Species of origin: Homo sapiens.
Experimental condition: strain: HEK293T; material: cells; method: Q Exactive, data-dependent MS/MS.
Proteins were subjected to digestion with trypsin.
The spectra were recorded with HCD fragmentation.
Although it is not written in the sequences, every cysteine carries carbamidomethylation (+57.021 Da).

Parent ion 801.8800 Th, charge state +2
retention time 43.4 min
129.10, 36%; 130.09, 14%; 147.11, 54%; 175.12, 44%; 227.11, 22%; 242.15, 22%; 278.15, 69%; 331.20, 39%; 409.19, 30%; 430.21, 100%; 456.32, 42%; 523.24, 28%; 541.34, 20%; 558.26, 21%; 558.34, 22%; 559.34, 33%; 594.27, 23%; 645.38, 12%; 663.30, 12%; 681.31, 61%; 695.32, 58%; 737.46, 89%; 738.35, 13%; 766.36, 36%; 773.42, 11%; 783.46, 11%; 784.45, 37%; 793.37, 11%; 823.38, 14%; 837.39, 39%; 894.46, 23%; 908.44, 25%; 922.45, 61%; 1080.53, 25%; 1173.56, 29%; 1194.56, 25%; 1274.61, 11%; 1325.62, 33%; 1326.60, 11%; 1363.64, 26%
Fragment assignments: 147.11 [y1 +K], 278.15 [y2 +M], 409.19 [y3 +M], 523.24 [y4 +N], 594.27 [y5 +A], 681.31 [y6 +S], 837.39 [y8 +GV], 908.44 [y9 +A], 1173.56 [y12 +AGH], 430.21 [b4], 558.26 [b6 +AG], 695.32 [b7 +H], 766.36 [b8 +A], 823.38 [b9 +G], 922.45 [b10 +V], 1080.53 [b12 +SA], 1194.56 [b13 +N], 1325.62 [b14 +M], 663.30 [b14^2+], 129.10 [y1-H2O], 130.09 [y1-NH3], 227.11 [b2-NH3], 894.46 [a10], 793.37 [prec-NH3^2+]
Best hit: SRADAGHAGVSANMMK, probability 0.99
Modifications: none
Error: +3.2 ppm
Intensity explained: 66%
Bonds covered: 11 of 15
Protein match: Spindlin-1 (SPIN1, Q9Y657)
Order taken from the database: S1-D4, A5-G6